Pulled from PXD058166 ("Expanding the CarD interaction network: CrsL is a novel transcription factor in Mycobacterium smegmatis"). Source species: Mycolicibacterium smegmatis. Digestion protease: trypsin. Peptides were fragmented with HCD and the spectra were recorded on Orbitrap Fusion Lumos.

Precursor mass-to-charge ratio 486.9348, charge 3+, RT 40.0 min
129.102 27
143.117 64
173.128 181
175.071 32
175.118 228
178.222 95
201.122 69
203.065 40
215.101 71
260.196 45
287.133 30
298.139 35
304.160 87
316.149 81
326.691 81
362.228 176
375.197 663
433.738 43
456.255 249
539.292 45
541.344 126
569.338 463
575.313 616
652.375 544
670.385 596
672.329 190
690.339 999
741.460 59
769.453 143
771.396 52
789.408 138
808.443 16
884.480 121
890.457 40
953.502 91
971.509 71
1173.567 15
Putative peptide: DRLALTVDSLAER (prob. 0.99)
Modifications: none; Elemental formula: C61H107N19O22; Calculated monoisotopic mass: 1457.7838 Da; Explained intensity: 93%; Cleavages seen: 9 of 12; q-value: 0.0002; Observed mass: 1457.783 Da
Assigned peaks: 175.12 y1 | 304.16 y2 | 375.20 y3 | 575.31 y5 | 690.34 y6 | 789.41 y7 | 890.46 y8 | 456.26 b4 | 569.34 b5 | 670.39 b6 | 769.45 b7 | 884.48 b8 | 971.51 b9 | 287.13 y2-NH3 | 672.33 y6-H2O | 771.40 y7-H2O | 652.38 b6-H2O | 326.69 b6-H2O²⁺ | 433.74 b8-H2O²⁺ | 953.50 b9-H2O | 541.34 a5 | 741.46 a7 | 173.13 internal-TV-CO | 175.07 internal-DS-CO | 201.12 internal-TV | 203.07 internal-DS | 215.10 internal-VD | 298.14 internal-TVD-H2O | 316.15 internal-TVD